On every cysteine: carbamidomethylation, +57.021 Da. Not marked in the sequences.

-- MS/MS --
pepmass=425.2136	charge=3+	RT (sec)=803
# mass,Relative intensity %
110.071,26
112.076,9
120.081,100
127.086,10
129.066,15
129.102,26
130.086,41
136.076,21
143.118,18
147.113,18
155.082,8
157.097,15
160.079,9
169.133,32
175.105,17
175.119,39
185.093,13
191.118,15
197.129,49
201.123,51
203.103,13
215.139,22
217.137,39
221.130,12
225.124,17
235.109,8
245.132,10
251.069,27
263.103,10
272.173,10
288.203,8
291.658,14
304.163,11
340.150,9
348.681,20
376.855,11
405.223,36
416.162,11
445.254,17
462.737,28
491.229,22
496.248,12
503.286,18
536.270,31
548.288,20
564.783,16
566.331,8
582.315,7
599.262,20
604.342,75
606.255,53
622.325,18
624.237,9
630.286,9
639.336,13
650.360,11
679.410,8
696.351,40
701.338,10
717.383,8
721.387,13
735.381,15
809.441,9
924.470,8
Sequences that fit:
  TTFDLGGHAQAR, probability 0.99
Theoretical neutral mass: 1272.6211 Da
Error: -1.7 ppm
Bond coverage: 8 of 11
Cleavage: one end was not made by the enzyme
Order not fixed by the main ion series: A9-A11
What each peak is:
110.071	H immonium
120.081	F immonium
175.105	a2
175.119	y1
185.093	b2-18
203.103	b2
291.658	y5^2
348.681	y7^2
405.223	y8^2
445.254	y4
462.737	y9^2
536.270	y10^2
582.315	y5
639.336	y6
696.351	y7
809.441	y8
924.470	y9

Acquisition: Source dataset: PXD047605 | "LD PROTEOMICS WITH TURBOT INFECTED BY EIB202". Species sampled: Scophthalmus maximus. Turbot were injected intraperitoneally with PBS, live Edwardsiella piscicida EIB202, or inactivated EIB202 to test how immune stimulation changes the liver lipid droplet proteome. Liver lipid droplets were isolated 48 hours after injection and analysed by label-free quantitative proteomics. The sample: material: liver lipid droplets; time: 48 hours post-injection; treatment: PBS injection (control). The protein sample was treated with trypsin for digestion. Precursors were fragmented using HCD; instrument: Q Exactive HF.